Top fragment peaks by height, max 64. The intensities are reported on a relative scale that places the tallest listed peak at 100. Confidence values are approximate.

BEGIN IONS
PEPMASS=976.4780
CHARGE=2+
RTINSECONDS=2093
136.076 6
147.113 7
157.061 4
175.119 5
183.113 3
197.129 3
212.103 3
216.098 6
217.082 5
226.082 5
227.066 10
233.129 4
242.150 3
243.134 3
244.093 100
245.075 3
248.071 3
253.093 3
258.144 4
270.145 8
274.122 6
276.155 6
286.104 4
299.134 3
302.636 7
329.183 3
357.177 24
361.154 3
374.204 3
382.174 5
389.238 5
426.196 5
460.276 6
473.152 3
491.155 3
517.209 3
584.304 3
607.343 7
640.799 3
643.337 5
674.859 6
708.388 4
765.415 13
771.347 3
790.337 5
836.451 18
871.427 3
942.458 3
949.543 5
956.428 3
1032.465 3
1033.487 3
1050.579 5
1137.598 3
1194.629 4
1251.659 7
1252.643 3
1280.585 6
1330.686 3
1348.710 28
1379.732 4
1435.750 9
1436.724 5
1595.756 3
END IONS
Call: DQIC[Carbamidomethyl]SPGGSTIAGTFALEK
Probability: 99%
Other candidates: -
Monoisotopic mass: 1950.9357 Da | Intensity explained: 72% | Bonds covered: 17 of 18 | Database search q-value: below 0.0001 | Species: Echinococcus multilocularis
Fragment annotation:
147.113  y1
212.103  internal-PGG
216.098  a2
226.082  b2-H2O
227.066  b2-NH3
242.150  internal-QI
243.134  internal-LE
244.093  b2
248.071  internal-C[Carbamidomethyl]S
258.144  y2-H2O
274.122  internal-IC[Carbamidomethyl]
276.155  y2
299.134  internal-SPGG
329.183  a3
357.177  b3
361.154  internal-IC[Carbamidomethyl]S
389.238  y3
460.276  y4
517.209  b4
607.343  y5
674.859  y14²⁺
708.388  y6
765.415  y7
836.451  y8
949.543  y9
1050.579  y10
1137.598  y11
1194.629  y12
1251.659  y13
1330.686  y14-H2O
1348.710  y14
1435.750  y15
1595.756  y16

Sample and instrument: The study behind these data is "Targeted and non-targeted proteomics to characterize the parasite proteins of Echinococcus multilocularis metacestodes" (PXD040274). The sample under study is from Echinococcus multilocularis. The sample: material: metacestode vesicle tissue; method: nanoLC C18, Q Exactive, data-dependent label-free. Cleaved with trypsin. The fragmentation method was HCD.